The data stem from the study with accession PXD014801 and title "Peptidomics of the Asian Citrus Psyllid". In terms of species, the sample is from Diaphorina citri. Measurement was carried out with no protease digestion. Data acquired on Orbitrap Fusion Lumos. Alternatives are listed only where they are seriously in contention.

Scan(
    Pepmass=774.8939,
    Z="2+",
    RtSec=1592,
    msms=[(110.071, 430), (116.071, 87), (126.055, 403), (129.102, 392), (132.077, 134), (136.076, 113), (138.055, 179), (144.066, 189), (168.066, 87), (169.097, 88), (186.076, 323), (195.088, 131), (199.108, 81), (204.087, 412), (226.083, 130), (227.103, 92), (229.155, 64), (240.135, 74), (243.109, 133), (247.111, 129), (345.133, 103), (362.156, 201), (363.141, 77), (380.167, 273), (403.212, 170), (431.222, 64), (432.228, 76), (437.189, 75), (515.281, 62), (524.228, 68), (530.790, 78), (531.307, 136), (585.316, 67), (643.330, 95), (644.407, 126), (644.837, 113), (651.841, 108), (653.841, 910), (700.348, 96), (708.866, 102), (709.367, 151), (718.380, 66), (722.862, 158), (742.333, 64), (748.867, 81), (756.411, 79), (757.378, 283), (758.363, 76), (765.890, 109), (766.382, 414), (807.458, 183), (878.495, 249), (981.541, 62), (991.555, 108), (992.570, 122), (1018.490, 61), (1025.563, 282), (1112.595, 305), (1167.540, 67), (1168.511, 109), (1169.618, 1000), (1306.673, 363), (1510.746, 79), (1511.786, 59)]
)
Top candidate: NQHGSFAYLKRPM [near certain]
Mass error: +4.2 ppm
Share of listed intensity explained: 59%
Bond coverage: 9 of 12
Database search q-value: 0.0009
Species: Diaphorina citri
Order not shown by the fragments: N1-Q2, Y8-L9, P12-M13
Fragment assignments: 110.071 (imm H); 136.076 (imm Y); 195.088 (internal-HG); 226.083 (b2-NH3); 243.109 (b2); 247.111 (y2); 362.156 (b3-H2O); 363.141 (b3-NH3); 380.167 (b3); 403.212 (y3); 437.189 (b4); 524.228 (b5); 531.307 (y4); 585.316 (y10 2+); 643.330 (b11-NH3 2+); 644.837 (y11-H2O 2+); 651.841 (b11 2+); 653.841 (y11 2+); 708.866 (y12-H2O 2+); 709.367 (y12-NH3 2+); 742.333 (b7); 765.890 (prec-H2O 2+); 766.382 (prec-NH3 2+); 807.458 (y6); 878.495 (y7); 1018.490 (b9); 1025.563 (y8); 1112.595 (y9); 1169.618 (y10); 1306.673 (y11)